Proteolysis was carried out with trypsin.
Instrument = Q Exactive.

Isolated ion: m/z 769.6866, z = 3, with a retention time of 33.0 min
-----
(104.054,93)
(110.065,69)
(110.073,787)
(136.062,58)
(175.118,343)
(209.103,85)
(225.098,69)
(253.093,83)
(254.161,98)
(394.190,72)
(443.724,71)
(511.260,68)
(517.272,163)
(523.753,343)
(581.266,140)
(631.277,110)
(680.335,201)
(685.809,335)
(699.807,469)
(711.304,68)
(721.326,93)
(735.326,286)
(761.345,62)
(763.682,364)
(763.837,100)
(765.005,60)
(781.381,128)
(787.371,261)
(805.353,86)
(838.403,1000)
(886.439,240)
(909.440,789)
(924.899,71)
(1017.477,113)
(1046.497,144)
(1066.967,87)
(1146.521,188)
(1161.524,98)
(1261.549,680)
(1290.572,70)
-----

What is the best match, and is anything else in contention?
PRQEFEVMEDHAGTYGLGDR
Conf.: high, 99%

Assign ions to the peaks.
{"104.054": "immonium M", "110.073": "immonium H", "175.118": "y1", "209.103": "int. HA", "225.098": "int. DH-CO", "253.093": "int. DH", "254.161": "b2", "394.190": "b6++", "443.724": "b7++", "511.260": "b4", "517.272": "y5", "523.753": "y10++", "581.266": "y11++", "631.277": "b10++", "680.335": "y6", "699.807": "b11++", "711.304": "y13++", "735.326": "b12++", "763.682": "precursor-H2O+++", "763.837": "b13++", "781.381": "y7", "787.371": "b6", "805.353": "b14-H2O++", "838.403": "y8", "886.439": "b7", "909.440": "y9", "1017.477": "b8", "1046.497": "y10", "1066.967": "b19++", "1146.521": "b9", "1161.524": "y11", "1261.549": "b10", "1290.572": "y12"}

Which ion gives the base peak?
For m/z 838.403, the assignment is y8: the last 8 residues (GTYGLGDR), charge 1+.